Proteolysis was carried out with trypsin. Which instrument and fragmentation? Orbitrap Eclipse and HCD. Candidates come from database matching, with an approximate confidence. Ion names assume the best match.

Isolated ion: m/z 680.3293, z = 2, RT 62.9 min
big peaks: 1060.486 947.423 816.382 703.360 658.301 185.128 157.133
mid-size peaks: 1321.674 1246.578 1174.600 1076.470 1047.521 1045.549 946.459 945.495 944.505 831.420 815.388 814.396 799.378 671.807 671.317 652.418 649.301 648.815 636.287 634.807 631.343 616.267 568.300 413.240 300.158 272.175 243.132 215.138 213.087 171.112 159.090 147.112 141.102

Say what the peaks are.
y7 = 816.38 | y8 = 947.42 | y1 = 147.11 | p-H2O^2 = 671.32 | y9 = 1076.47 | p-NH3^2 = 671.81 | b2 = 171.11 | y11 = 1246.58 | b4 = 413.24

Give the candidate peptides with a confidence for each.
LGLEMPNQDQSK (prob. 99%)

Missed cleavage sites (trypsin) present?
No, none.

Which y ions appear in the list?
y1, y7, y8, y9 and y11.

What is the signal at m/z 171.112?
mz=171.112; ion=b2; description=the first 2 residues (LG), charge 1+